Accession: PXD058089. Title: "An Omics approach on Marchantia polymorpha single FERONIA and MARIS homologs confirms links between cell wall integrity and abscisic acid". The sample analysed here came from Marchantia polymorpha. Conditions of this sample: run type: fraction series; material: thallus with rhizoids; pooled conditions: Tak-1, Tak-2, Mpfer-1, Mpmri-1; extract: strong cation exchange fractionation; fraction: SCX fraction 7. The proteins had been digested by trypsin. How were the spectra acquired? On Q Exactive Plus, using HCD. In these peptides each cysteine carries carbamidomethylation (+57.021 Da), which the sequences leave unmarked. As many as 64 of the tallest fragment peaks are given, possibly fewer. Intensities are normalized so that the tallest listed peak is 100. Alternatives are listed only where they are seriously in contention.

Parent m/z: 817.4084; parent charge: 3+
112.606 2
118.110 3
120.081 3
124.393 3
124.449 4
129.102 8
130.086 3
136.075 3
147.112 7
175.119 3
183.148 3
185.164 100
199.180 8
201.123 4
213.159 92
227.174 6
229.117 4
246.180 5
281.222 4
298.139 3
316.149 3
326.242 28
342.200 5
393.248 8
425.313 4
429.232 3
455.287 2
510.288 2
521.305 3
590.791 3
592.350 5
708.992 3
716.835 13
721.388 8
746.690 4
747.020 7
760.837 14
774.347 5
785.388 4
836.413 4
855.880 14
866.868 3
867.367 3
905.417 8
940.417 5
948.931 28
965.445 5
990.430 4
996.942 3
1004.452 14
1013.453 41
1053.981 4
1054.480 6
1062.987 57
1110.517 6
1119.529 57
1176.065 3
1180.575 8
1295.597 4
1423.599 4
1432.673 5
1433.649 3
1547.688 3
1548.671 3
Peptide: VIIVESVYDHDSKEDEAQFVK (confidence 99%)
Mods: none
Chemical formula: C109H168N26O38
Bonds covered: 19 of 20
Precursor neutral mass: 2449.203 Da
Stretches of unproven order: S12-K13
Interpreted peaks: 120.081: F immonium | 129.102: y1-H2O | 130.086: y1-NH3 | 136.075: Y immonium | 147.112: y1 | 185.164: a2 | 199.180: int(II-CO) | 201.123: int(VE-CO) | 213.159: b2 | 227.174: int(II) | 229.117: int(VE) | 246.180: y2 | 298.139: int(VES-H2O) | 316.149: int(VES) | 326.242: b3 | 342.200: int(IVE) | 393.248: y3 | 425.313: b4 | 429.232: int(IVES) | 455.287: int(IIVE) | 521.305: y4 | 590.791: y10++ | 592.350: y5 | 708.992: y18+++ | 716.835: y12++ | 721.388: y6 | 746.690: y19+++ | 747.020: y19+++ iso1 | 774.347: y13++ | 836.413: y7 | 855.880: y14++ | 905.417: y15++ | 940.417: y16-NH3++ | 948.931: y16++ | 965.445: y8 | 1004.452: y17-H2O++ | 1013.453: y17++ | 1053.981: y18-H2O++ | 1054.480: y18-NH3++ | 1062.987: y18++ | 1110.517: y19-H2O++ | 1119.529: y19++ | 1176.065: y20++ | 1180.575: y10 | 1295.597: y11 | 1432.673: y12 | 1547.688: y13